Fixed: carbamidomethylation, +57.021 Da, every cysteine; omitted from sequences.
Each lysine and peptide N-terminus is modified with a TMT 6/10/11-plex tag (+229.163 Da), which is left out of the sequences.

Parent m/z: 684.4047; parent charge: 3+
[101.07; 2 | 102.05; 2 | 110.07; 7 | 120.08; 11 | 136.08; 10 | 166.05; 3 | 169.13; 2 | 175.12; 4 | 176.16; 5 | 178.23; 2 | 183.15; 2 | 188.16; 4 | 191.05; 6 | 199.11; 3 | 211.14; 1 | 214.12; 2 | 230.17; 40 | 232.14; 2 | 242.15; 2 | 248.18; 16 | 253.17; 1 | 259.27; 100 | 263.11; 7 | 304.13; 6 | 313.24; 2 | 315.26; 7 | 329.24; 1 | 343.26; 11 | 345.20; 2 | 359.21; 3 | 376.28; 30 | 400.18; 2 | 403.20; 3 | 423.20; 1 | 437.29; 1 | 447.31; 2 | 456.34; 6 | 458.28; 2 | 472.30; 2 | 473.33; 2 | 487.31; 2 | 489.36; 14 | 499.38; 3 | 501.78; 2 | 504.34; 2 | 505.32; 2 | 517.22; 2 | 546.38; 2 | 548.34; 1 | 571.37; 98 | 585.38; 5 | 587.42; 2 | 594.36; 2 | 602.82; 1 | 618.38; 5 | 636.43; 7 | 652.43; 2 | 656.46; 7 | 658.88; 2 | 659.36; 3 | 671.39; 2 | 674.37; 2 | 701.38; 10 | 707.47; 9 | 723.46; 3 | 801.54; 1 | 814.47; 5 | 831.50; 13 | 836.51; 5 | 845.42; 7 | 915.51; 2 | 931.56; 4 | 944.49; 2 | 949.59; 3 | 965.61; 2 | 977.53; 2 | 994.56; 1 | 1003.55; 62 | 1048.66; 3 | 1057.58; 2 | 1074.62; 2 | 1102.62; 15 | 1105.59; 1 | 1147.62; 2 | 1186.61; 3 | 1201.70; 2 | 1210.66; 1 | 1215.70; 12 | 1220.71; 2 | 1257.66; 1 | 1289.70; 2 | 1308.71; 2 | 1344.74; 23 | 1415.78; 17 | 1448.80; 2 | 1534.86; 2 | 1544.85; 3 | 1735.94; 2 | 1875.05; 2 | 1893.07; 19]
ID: EKDGDVLEAFLK [very strong]
Molecular formula: C85[13C]12H158N17[15N]3O27 | Mass error: +0.2 ppm | Source protein: Uncharacterized protein YwlB (ywlB, P39152) | Species: Bacillus subtilis | Neutral mass: 2050.192 Da
Matched peaks: y1+ = 376.28; y2+ = 489.36; y3+ = 636.43; y4+ = 707.47; y5+ = 836.51; y6+ = 949.59; y7+ = 1048.66; y9+ = 1220.71; b1+ = 359.21; b3+ = 831.50; b5+ = 1003.55; b6+ = 1102.62; b7+ = 1215.70; b8+ = 1344.74; b9+ = 1415.78; b3-NH3+ = 814.47; a6+ = 1074.62; imm. E = 102.05; imm. F = 120.08; whole tag = 230.17

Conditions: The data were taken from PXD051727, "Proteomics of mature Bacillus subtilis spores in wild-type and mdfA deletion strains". Sample source (organism): Bacillus subtilis PY79. Experimental condition: strain: PY79; material: mature spores; extract: high pH reversed-phase peptide fraction; fraction: 4. The peptides come from proteins digested with trypsin. Source instrument: Orbitrap Fusion.